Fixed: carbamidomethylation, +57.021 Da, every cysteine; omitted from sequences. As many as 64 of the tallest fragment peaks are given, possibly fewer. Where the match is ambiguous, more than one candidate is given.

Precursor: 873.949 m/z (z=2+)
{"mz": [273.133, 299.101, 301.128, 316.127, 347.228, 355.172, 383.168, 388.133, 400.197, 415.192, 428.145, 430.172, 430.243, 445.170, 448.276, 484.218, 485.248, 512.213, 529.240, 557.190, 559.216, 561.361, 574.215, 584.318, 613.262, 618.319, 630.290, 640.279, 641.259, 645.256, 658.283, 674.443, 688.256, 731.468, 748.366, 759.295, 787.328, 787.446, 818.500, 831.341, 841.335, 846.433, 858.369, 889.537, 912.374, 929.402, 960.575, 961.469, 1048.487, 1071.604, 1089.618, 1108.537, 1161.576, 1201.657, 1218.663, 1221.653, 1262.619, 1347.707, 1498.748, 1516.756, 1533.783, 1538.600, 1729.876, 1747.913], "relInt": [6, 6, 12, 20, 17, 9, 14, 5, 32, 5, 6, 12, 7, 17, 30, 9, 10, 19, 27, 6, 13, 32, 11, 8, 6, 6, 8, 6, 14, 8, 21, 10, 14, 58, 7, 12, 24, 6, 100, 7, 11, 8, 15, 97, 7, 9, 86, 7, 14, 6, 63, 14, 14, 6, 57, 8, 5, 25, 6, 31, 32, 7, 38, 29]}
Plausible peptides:
- VNWEEEAASGLLTSLK 99%
Elemental formula: C77H123N19O27 | Calculated monoisotopic mass: 1745.8836 Da | Explained intensity: 75% | Backbone bonds with an ion: 12 of 15 | Protein: Apolipoprotein B-100 (APOB, P04114) | Observed mass: 1745.883 Da
Interpreted peaks:
- 818.50: y8
- 889.54: y9
- 960.58: y10
- 1089.62: y11
- 731.47: y7
- 1218.66: y12
- 400.20: b3
- 561.36: y5
- 1533.78: y14
- 1516.76: y14-NH3
- 448.28: y4
- 529.24: b4
- 1347.71: y13
- 787.33: b6
- 658.28: b5
- 512.21: b4-NH3
- 445.17: internal-WEE
- 347.23: y3
- 858.37: b7
- 383.17: b3-NH3
- 641.26: b5-NH3
- 559.22: internal-NWEE
- 301.13: internal-NW
- 430.17: internal-NWE
- 574.22: internal-WEEE
- 841.34: b7-NH3
- 674.44: y6
- 929.40: b8
- 630.29: a5
- 912.37: b8-NH3
- 273.13: internal-NW-CO
- 1071.60: y11-H2O
- 640.28: b5-H2O
- 388.13: internal-EEE

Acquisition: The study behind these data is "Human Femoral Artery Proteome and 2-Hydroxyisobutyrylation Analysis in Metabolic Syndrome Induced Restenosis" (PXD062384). Species of origin: Homo sapiens. Enzyme used for proteolysis: trypsin. The experiment used timsTOF Pro as its mass spectrometer. The peak lists were processed by MaxQuant, which moves fragments of known charge to their 1+ m/z.